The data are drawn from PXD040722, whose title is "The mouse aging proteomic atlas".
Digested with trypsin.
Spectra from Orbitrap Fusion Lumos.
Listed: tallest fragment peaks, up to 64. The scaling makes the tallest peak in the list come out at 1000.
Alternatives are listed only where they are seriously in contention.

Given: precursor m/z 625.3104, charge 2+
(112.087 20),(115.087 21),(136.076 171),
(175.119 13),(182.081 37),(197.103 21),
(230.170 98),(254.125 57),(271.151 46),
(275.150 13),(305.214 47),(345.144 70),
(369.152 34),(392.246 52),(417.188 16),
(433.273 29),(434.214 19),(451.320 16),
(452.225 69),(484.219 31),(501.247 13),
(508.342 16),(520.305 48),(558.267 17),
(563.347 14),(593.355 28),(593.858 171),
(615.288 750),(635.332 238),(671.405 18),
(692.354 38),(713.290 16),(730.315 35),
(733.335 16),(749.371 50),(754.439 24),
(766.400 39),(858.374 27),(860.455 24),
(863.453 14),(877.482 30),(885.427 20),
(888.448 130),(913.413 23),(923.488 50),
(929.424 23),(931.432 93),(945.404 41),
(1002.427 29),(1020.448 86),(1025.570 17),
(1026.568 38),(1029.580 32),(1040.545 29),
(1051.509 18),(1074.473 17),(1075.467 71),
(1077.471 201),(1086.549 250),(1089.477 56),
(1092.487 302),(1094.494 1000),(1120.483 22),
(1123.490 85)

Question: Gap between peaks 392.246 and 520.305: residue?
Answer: The gap is 128.059, which matches glutamine (Q), residue mass 128.059.

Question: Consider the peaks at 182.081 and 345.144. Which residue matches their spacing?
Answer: They sit 163.063 apart, and that matches tyrosine (Y) (residue mass 163.063).

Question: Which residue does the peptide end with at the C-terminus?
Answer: The residue is tyrosine (Y).

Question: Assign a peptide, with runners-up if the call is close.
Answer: (tmtpro)-SQDGGRYY (0.99)

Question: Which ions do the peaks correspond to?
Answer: 615.288 [y5], 635.332 [b3], 136.076 [imm. Y], 888.448 [b6-17], 345.144 [y2], 392.246 [b1], 749.371 [b5], 520.305 [b2], 305.214 [tag ion], 271.151 [internal GGR], 692.354 [b4], 182.081 [y1], 730.315 [y6], 484.219 [y3-17], 858.374 [y7], 112.087 [imm. R-17], 434.214 [internal GGRY], 1051.509 [b7-17], 558.267 [y4], 713.290 [y6-17], 501.247 [y3]

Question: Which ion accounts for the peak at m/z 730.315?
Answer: The ion y6 accounts for m/z 730.315: the last 6 residues (DGGRYY), charge 1+.

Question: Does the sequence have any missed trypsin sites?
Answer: 1 missed: after R6.

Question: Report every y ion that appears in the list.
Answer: y1, y2, y3, y4, y5, y6 and y7.